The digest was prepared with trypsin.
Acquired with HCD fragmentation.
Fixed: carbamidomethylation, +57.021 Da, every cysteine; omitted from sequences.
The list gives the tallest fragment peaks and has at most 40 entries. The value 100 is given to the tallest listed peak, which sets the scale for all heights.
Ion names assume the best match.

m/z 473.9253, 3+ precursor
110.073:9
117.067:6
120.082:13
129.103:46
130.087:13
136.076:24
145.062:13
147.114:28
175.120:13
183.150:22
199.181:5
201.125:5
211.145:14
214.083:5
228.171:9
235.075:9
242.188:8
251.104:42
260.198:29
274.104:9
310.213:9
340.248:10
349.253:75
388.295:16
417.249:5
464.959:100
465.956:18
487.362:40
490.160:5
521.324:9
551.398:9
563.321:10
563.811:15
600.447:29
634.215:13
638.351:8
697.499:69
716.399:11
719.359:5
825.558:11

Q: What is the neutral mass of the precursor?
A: Subtract 1.00728 from the m/z and multiply the result by 3: 1418.754 Da.

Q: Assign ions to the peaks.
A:
- y1 +K, 147.114
- y2 +I, 260.198
- y3 +K, 388.295
- y4 +V, 487.362
- y5 +L, 600.447
- y6 +P, 697.499
- y6^2+, 349.253
- y8 +GA, 825.558
- y10^2+ +TD, 521.324
- y12^2+ +SM(+15.99), 638.351
- b2 +GS, 145.062
- y1-18, 129.103
- y1-17, 130.087
- y2-18, 242.188
- b3-18, 214.083
- b7-18, 634.215
- a2, 117.067
- int(PL-28), 183.150
- int(PL), 211.145
- int(VK), 228.171
- int(SM(+15.99)), 235.075
- int(TDG), 274.104
- int(PLV), 310.213

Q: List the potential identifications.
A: GSSM(+15.99)TDGAPLVKIK
Confidence: 99%

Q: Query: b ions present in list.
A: b2.